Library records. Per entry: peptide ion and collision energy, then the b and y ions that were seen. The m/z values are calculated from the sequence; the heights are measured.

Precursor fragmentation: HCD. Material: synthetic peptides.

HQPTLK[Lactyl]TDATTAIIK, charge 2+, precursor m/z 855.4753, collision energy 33
147.11  14 = y1
260.20  14 = y2
266.12  100 = b2
373.28  5 = y3
444.32  4 = y4
464.23  2 = b4
497.25  5 = b8²⁺
532.77  6 = b9²⁺
545.37  5 = y5
567.32  3 = y10²⁺
577.31  3 = b5
583.30  5 = b10²⁺
646.41  3 = y6
717.45  11 = y7
722.92  8 = y13²⁺
777.43  5 = b6
832.48  6 = y8
933.53  15 = y9
993.50  5 = b8
1064.54  6 = b9
1133.64  11 = y10
1246.73  5 = y11
1337.67  10 = b12
1347.77  5 = y12
1444.83  96 = y13
1450.75  7 = b13

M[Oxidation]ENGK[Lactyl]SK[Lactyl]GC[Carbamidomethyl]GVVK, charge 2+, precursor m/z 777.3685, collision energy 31
147.11  83 = y1
246.18  100 = y2
277.09  72 = b2
345.25  6 = y3
368.15  6 = b6²⁺
391.13  6 = b3
402.27  60 = y4
448.15  9 = b4
619.32  17 = y6
935.41  3 = b7
1163.61  29 = y10

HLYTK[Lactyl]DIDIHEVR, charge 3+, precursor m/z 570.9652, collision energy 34
175.12  59 = y1
251.15  40 = b2
258.13  6 = b4²⁺
270.65  33 = y4²⁺
274.19  9 = y2
327.19  8 = y5²⁺
403.23  15 = y3
472.25  100 = b7²⁺
540.29  33 = y4
598.82  16 = y9²⁺
653.37  19 = y5
768.40  66 = y6
830.40  22 = b6
881.48  50 = y7
943.49  8 = b7
996.51  23 = y8
1058.52  15 = b8
1196.63  20 = y9

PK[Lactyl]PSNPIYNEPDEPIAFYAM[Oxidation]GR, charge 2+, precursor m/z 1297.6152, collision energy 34
175.12  39 = y1
298.18  100 = b2
596.30  20 = b5
1170.56  18 = y10
1382.64  36 = y12

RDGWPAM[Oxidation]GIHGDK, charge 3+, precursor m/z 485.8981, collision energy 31
147.11  54 = y1
228.61  9 = y4²⁺
258.12  13 = b4²⁺
262.14  12 = y2
306.65  22 = b5²⁺
313.67  1 = y6²⁺
319.16  20 = y3
329.16  7 = b3
342.17  6 = b6²⁺
387.18  8 = y7²⁺
415.68  6 = b7²⁺
456.22  41 = y4
515.24  100 = b4
564.27  1 = y10²⁺
569.27  3 = b10²⁺
569.30  8 = y5
612.29  4 = b5
626.33  18 = y6
650.29  1 = y12²⁺
655.29  5 = b12²⁺
683.33  19 = b6
773.36  28 = y7
830.36  1 = b7
844.40  8 = y8
887.38  4 = b8
941.45  1 = y9
1000.47  1 = b9

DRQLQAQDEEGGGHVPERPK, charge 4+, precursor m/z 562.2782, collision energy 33
147.11  1 = y1
200.60  1 = b3²⁺
244.17  4 = y2
257.14  3 = b4²⁺
272.14  6 = b2
307.18  3 = y8³⁺
313.68  3 = y5²⁺
321.17  13 = b5²⁺
345.19  1 = y10³⁺
356.69  9 = b6²⁺
363.22  1 = y6²⁺
400.19  28 = b3
400.27  5 = y3
420.72  1 = b7²⁺
431.75  3 = y7²⁺
460.26  2 = y8²⁺
469.56  1 = y13³⁺
478.23  1 = b8²⁺
488.77  4 = y9²⁺
513.28  42 = b4
517.28  27 = y10²⁺
529.31  2 = y4
542.75  1 = b9²⁺
581.80  20 = y11²⁺
607.28  1 = b10²⁺
626.36  100 = y5
641.34  48 = b5
646.32  17 = y12²⁺
703.84  42 = y13²⁺
712.37  23 = b6
725.43  17 = y6
761.34  1 = b14²⁺
767.87  6 = y14²⁺
803.38  14 = y15²⁺
840.43  7 = b7
859.40  1 = b16²⁺
862.49  4 = y7
867.41  1 = y16²⁺
919.51  2 = y8
955.46  6 = b8
976.53  2 = y9
1033.55  7 = y10
1084.50  2 = b9
1162.60  2 = y11
1291.64  1 = y12
1327.59  1 = b12
1406.67  1 = y13

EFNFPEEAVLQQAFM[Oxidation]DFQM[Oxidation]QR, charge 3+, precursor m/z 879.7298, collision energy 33
175.12  58 = y1
277.12  66 = b2
303.18  37 = y2
391.16  100 = b3
450.21  61 = y3
494.20  21 = y7²⁺
538.23  27 = b4
567.74  8 = y8²⁺
578.27  59 = y4
725.34  64 = y5
840.37  91 = y6
893.37  13 = b7
964.40  39 = b8
987.40  63 = y7
1050.48  8 = y17²⁺
1063.47  35 = b9
1134.47  76 = y8
1205.51  55 = y9
1304.62  8 = b11
1333.57  35 = y10
1461.62  29 = y11
1574.71  24 = y12
1673.78  7 = y13

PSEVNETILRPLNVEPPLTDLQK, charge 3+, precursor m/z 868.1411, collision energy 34
147.11  19 = y1
185.09  30 = b2
275.17  14 = y2
314.13  69 = b3
388.26  17 = y3
407.74  2 = y7²⁺
413.20  25 = b4
456.26  13 = y8²⁺
503.28  10 = y4
527.25  8 = b5
570.31  2 = b10²⁺
604.33  15 = y5
656.29  6 = b6
732.40  8 = b13²⁺
757.34  3 = b7
810.46  9 = y14²⁺
814.47  18 = y7
846.45  16 = b15²⁺
867.00  12 = y15²⁺
894.98  2 = b16²⁺
911.52  100 = y8
923.54  7 = y16²⁺
974.07  27 = y17²⁺
1038.59  17 = y18²⁺
1040.56  9 = y9
1095.61  48 = y19²⁺
1139.61  15 = b10
1139.63  15 = y10
1145.14  20 = y20²⁺
1209.67  8 = y21²⁺
1236.66  2 = b11
1253.18  21 = y22²⁺
1253.67  31 = y11
1463.79  11 = b13
1463.81  11 = y13
1691.90  17 = b15